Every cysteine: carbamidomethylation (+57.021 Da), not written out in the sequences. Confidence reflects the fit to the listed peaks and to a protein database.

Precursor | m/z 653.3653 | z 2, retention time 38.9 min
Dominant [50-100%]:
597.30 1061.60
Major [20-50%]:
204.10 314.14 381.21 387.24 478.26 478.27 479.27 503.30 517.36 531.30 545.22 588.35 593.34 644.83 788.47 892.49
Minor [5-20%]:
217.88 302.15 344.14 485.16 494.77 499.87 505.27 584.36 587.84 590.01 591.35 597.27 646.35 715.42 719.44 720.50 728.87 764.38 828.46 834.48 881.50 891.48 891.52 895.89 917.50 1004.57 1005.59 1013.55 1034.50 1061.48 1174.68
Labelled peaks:
- 302.15: b(3)
- 381.21: y(3)
- 478.26: y(4)
- 531.30: y(10)^2+
- 587.84: y(11)^2+
- 591.35: y(5)
- 719.44: y(6)
- 828.46: b(8)
- 834.48: y(7)
- 891.48: y(8)
- 1004.57: y(9)
- 1061.60: y(10)
- 1174.68: y(11)
Proposed sequence: MLGIGDKLPSFK
Chance of being right: 99%
Alternative assignments: none close
Molecular formula: C60H100N14O16S | Theoretical neutral mass: 1304.7162 Da | Precursor error: -0.2 ppm | Bond coverage: 9 of 11 | Source protein: Alkyl hydroperoxide reductase C (ahpC, Q578J3) | Protein positions: 1-12 | Taxon: Brucella abortus

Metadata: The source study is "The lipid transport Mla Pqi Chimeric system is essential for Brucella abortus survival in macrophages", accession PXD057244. Organism of origin: Brucella abortus. Sample conditions: material: cell lysate; extract: Strep-tag affinity pull-down of MpcA (MagStrep XT beads). The digesting enzyme was trypsin. These spectra were measured on timsTOF Pro.